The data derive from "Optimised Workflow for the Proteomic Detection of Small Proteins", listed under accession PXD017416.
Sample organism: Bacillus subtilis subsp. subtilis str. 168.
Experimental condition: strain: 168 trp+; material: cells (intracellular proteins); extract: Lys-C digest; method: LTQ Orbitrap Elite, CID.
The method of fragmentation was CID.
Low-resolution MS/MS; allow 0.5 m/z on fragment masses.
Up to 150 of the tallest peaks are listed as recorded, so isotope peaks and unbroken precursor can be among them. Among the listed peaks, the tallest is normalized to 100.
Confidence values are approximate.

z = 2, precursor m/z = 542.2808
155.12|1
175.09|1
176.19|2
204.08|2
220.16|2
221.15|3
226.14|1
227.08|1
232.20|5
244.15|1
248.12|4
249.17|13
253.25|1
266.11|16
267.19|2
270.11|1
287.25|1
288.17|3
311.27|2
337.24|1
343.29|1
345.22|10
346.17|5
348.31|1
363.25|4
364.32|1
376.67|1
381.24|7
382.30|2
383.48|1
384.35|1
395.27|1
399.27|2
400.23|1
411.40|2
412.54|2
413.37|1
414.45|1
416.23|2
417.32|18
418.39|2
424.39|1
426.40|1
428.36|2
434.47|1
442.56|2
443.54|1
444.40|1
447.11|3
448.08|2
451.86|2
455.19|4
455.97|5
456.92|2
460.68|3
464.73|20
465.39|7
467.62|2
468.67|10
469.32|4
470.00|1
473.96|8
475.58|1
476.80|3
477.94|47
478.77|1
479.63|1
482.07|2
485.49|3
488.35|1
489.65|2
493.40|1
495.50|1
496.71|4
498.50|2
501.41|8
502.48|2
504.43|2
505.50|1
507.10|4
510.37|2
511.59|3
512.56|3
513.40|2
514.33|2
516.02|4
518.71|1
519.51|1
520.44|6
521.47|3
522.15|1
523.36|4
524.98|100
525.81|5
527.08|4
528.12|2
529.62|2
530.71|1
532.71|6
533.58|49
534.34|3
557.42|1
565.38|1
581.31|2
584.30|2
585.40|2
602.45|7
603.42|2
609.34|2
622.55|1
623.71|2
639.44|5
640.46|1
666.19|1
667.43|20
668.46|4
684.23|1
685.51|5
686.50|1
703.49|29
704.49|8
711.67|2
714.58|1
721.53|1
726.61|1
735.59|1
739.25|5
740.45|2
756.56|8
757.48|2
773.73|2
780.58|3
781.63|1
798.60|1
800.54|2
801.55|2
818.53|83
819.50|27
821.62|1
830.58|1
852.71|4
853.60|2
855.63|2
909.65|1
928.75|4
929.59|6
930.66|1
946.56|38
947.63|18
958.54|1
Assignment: HQDTTGVIGR
Confidence: 99%
Calculated monoisotopic mass: 1082.5469 Da
Error: +0.2 ppm
Bond coverage: 7 of 9
Source protein: D-3-phosphoglycerate dehydrogenase (serA, P35136)
Residues: 457-466
Protein's organism: Bacillus subtilis
Measured neutral mass: 1082.547 Da
Order taken from the database: G6-V7, G9-R10
Fragment ions:
232.20,y2
248.12,b2-18
249.17,b2-17
266.11,b2
345.22,y3
363.25,b3-18
381.24,b3
382.30,b3+i
464.73,y9-18(2+)
473.96,y9(2+)
501.41,y5
502.48,y5+i
533.58,p-18(2+)
602.45,y6
603.42,y6+i
685.51,y7-18
686.50,y7-18+i
703.49,y7
704.49,y7+i
818.53,y8
819.50,y8+i
929.59,y9-17
930.66,y9-17+i
946.56,y9
947.63,y9+i